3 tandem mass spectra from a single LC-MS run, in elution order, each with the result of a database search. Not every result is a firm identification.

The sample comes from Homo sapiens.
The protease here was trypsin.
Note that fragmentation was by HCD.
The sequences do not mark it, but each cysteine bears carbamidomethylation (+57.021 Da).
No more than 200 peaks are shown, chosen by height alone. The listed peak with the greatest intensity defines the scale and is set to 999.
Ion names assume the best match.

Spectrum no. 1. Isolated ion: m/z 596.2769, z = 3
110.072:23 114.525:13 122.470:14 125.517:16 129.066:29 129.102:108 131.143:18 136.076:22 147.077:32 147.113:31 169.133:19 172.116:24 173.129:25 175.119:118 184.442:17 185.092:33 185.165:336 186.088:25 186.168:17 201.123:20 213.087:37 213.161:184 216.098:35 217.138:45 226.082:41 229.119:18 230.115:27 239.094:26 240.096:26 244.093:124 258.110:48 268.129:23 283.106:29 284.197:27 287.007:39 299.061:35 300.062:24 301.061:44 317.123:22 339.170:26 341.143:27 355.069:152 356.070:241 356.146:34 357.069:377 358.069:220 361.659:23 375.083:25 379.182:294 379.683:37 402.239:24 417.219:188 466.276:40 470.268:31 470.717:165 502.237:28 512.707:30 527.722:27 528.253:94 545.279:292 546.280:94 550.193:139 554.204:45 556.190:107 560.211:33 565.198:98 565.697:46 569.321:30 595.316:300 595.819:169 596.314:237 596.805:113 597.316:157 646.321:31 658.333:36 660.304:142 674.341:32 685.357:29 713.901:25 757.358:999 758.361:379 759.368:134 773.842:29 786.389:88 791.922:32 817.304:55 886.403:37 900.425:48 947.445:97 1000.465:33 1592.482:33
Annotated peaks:
129.07	internal AG
175.12	y1
185.09	internal PD-28
185.17	a2
186.09	internal GQ
186.17	a2 isotope
213.09	internal PD
213.16	b2
216.10	internal NE-28
226.08	internal NE-18
240.10	internal AGE-18
244.09	internal NE
258.11	internal AGE
284.20	b3
341.14	internal NEP
379.18	y7^2
379.68	y7^2 isotope
417.22	y4
470.27	b5
528.25	y5-17
545.28	y5
546.28	y5 isotope
658.33	b7
660.30	y6
757.36	y7
758.36	y7 isotope
759.37	y7 2nd isotope
786.39	b8
886.40	y8
900.43	b9
Candidate peptides: {"LVAGEMGQNEPDQGGQR picked at isotope +1": 0.90}

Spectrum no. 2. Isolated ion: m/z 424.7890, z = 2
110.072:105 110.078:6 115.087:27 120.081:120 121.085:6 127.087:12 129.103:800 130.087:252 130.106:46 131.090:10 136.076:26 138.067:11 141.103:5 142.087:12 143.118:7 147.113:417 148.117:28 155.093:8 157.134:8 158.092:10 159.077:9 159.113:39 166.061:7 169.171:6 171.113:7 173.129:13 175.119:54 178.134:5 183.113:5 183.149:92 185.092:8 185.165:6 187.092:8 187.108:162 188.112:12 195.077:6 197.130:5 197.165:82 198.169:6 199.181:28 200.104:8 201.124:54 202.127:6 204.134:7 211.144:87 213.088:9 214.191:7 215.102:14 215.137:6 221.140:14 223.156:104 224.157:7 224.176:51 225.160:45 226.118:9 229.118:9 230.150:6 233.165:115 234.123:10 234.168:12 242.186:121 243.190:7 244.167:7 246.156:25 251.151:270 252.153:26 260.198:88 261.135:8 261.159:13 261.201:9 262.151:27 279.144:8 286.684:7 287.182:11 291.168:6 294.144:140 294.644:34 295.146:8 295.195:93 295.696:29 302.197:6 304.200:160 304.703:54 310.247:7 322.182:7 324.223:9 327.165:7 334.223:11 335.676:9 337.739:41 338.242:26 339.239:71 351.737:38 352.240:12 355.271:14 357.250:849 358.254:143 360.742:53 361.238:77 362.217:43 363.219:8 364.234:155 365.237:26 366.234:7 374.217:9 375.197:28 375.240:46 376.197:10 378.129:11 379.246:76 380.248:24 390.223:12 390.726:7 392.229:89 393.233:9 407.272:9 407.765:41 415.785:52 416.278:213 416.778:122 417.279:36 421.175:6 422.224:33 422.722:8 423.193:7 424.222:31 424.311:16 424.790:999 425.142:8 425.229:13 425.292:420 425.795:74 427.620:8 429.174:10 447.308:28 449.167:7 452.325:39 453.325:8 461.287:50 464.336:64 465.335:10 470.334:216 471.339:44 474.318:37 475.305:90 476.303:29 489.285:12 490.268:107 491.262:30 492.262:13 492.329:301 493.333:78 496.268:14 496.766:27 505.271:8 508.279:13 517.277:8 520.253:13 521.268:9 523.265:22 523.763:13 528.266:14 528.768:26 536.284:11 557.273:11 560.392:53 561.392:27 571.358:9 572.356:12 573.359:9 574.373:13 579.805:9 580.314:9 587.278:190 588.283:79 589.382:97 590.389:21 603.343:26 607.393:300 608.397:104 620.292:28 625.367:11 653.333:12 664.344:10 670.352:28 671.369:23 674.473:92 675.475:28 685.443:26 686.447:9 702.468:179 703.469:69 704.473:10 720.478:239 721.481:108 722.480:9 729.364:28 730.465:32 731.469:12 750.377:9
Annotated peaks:
110.07	immonium H
129.10	y1-18
130.09	y1-17
130.11	y1-18 isotope
131.09	y1-17 isotope
147.11	y1
148.12	y1 isotope
183.15	internal IP-28
211.14	internal IP
214.19	a2
223.16	internal LH-28
224.16	internal LH-28 isotope
224.18	b2-18
225.16	b2-17
242.19	b2
243.19	b2 isotope
251.15	internal LH
252.15	internal LH isotope
260.20	y2
261.20	y2 isotope
286.68	b5-17^2
295.20	b5^2
295.70	b5^2 isotope
304.20	y5^2
304.70	y5^2 isotope
339.24	y3-18
351.74	b6^2
352.24	b6^2 isotope
357.25	y3
358.25	y3 isotope
360.74	y6^2
361.24	b3-18
362.22	b3-17
363.22	b3-17 isotope
364.23	internal LHI
365.24	internal LHI isotope
379.25	b3
380.25	b3 isotope
415.79	precursor-18^2
416.28	precursor-17^2
416.78	precursor-17^2 isotope
417.28	precursor-17^2 2nd isotope
424.79	precursor^2
425.29	precursor^2 isotope
425.80	precursor^2 2nd isotope
452.33	y4-18
453.33	y4-18 isotope
461.29	internal LHIP
464.34	a4
465.34	a4 isotope
470.33	y4
471.34	y4 isotope
474.32	b4-18
475.31	b4-17
492.33	b4
493.33	b4 isotope
572.36	b5-17
573.36	b5-17 isotope
589.38	b5
590.39	b5 isotope
607.39	y5
608.40	y5 isotope
674.47	a6
675.48	a6 isotope
685.44	b6-17
686.45	b6-17 isotope
702.47	b6
703.47	b6 isotope
704.47	b6 2nd isotope
720.48	y6
721.48	y6 isotope
722.48	y6 2nd isotope
Candidate peptides: {"KLHIPLK": 0.70, "KLHLPLK": 0.30}
Leucine and isoleucine cannot be told apart here.

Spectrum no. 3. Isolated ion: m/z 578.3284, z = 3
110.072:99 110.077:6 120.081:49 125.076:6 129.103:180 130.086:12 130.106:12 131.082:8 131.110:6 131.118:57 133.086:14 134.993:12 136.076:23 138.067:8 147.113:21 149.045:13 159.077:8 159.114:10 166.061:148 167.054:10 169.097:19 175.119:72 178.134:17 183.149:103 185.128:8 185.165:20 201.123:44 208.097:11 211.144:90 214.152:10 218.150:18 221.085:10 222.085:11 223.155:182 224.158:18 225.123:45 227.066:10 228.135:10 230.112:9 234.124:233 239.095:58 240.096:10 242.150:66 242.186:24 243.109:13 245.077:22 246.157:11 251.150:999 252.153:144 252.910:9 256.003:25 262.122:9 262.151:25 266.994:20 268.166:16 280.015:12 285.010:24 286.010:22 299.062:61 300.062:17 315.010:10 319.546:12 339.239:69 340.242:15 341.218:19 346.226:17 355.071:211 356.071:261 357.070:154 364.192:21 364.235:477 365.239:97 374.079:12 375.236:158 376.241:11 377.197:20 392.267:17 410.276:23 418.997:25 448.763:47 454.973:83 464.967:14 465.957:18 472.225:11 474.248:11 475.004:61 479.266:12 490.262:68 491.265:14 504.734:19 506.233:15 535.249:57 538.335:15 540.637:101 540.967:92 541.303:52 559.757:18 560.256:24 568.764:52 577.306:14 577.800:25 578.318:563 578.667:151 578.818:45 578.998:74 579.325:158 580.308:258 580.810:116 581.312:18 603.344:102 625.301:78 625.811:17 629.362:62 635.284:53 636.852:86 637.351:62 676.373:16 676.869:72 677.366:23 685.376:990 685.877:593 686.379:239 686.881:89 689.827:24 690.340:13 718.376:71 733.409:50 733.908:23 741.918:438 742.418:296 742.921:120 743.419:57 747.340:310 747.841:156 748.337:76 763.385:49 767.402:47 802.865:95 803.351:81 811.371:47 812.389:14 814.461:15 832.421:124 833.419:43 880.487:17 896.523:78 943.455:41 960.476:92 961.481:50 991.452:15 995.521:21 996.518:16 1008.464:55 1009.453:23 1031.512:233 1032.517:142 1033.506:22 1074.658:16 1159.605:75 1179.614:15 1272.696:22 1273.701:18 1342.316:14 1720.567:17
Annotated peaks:
110.07	immonium H
175.12	y1
183.15	internal IP-28
201.12	internal IS
211.14	internal IP
223.16	a2
224.16	a2 isotope
242.19	internal LK
243.11	internal QN
251.15	b2
252.15	b2 isotope
262.15	y2
339.24	internal PLK
340.24	internal PLK isotope
346.23	b3-18
364.24	b3
365.24	b3 isotope
375.24	y3
376.24	y3 isotope
410.28	internal PLKA
472.23	y8-17^2
490.26	y4
491.27	y4 isotope
538.34	internal PLKAQ
540.64	y14^3
540.97	y14^3 isotope
541.30	y14^3 2nd isotope
580.31	y10^2
580.81	y10^2 isotope
581.31	y10^2 2nd isotope
603.34	y5
636.85	y11^2
637.35	y11^2 isotope
676.37	y12-18^2
676.87	y12-17^2
677.37	y12-17^2 isotope
685.38	y12^2
685.88	y12^2 isotope
686.38	y12^2 2nd isotope
686.88	y12^2 3rd isotope
718.38	y6
733.41	y13-17^2
733.91	y13-17^2 isotope
741.92	y13^2
742.42	y13^2 isotope
742.92	y13^2 2nd isotope
743.42	y13^2 3rd isotope
832.42	y7
833.42	y7 isotope
943.46	y8-17
960.48	y8
961.48	y8 isotope
1031.51	y9
1032.52	y9 isotope
1159.61	y10
1272.70	y11
1273.70	y11 isotope
Candidate peptides: {"LHIPLKAQNDLDISR": 0.99}